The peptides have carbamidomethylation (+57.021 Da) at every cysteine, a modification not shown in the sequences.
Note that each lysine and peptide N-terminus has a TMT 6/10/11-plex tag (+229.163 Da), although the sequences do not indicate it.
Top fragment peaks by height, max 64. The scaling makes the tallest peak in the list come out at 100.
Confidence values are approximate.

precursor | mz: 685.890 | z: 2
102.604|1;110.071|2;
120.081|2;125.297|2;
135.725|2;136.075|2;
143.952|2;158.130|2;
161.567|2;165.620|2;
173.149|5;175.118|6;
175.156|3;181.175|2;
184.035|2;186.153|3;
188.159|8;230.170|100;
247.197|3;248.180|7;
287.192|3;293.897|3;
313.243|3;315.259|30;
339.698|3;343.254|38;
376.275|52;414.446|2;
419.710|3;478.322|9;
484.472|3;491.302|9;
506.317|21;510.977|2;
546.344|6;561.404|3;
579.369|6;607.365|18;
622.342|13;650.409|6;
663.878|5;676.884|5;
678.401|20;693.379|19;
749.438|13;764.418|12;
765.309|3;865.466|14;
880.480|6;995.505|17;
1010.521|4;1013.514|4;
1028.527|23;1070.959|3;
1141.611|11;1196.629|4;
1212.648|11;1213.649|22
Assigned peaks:
y1 +K	376.275
y2 +D	491.302
y3 +M	622.342
y4 +A	693.379
y5 +A	764.418
y6 +T	865.466
y7 +Y	1028.527
b1 +L	343.254
b2 +Y	506.317
b3 +T	607.365
b4 +A	678.401
b5 +A	749.438
b6 +M	880.480
b7 +D	995.505
y7-H2O	1010.521
a1	315.259
a2	478.322
a3	579.369
a4	650.409
p-H2O++	676.884
imm(Y)	136.075
intact tag	230.170
Best hit: LYTAAMDK
Match confidence: 0.99
Theoretical neutral mass: 1369.7681 Da
Intensity explained: 74%
Bonds covered: 7 of 7
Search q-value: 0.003
Termini: one end was not made by the enzyme
Residues the ladder does not order: none

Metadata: Digestion was done with trypsin. The instrument in this experiment was Orbitrap Fusion Lumos.